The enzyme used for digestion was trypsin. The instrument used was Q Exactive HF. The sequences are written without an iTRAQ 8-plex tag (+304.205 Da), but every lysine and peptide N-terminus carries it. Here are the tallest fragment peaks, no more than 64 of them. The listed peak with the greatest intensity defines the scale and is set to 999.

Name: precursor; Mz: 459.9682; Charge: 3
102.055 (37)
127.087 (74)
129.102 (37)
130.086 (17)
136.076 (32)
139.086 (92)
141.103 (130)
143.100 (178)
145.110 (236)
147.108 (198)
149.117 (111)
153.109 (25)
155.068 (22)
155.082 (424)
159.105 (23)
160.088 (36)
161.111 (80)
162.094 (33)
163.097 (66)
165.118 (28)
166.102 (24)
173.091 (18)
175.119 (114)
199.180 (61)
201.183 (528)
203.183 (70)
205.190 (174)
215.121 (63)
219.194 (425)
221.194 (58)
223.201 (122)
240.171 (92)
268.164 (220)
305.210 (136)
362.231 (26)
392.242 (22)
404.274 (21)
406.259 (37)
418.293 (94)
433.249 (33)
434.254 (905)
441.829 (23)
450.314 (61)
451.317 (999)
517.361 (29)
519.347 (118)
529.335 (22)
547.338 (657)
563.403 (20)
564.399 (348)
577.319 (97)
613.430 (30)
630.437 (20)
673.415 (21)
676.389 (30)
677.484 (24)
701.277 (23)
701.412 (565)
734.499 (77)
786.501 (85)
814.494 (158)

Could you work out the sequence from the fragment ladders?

The precursor sits at m/z 459.9682 with charge 3+, so the neutral mass is 1376.883 Da.

y ladder, starting at 19.018 for water plus a proton, read from the C-terminus:
y1 451.317: +432.299 = K(+304.21)
y2 564.399: +113.082 = L/I
y3 677.484: +113.085 = L/I
y4 734.499: +57.015 = G
Intact peptide (MH+) less the final y ion: 643.39 = a gap (residues unknown)

b ladder from the N-terminus, baseline proton = 1.007:
b1 434.254: +433.247 = E with the terminal +304.21
b2 547.338: +113.084 = L/I
b4 701.412: +154.074 = a mass that would fit G + P
b5 814.494: +113.082 = L/I
The gap from the last b ion to the whole peptide (MH+, less water) is 545.39, which corresponds to a mass that would fit K(+304.21) + L/I

Between the cleavages of b 547.338 and y 734.499, by the precursor mass: 97.06 = P

ELPGLLK is the matched peptide, and its calculated mass is 1376.885 Da. The masses do not tell L from I, so that choice is not read from the ladders.

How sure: 95%
Ions assigned: 102.055 = immonium E, 127.087 = internal-PG-CO, 155.082 = internal-PG, 268.164 = internal-LPG, 305.210 = whole tag, 406.259 = a1, 434.254 = b1, 451.317 = y1, 519.347 = a2, 547.338 = b2, 564.399 = y2, 673.415 = a4, 677.484 = y3, 701.412 = b4, 734.499 = y4, 786.501 = a5, 814.494 = b5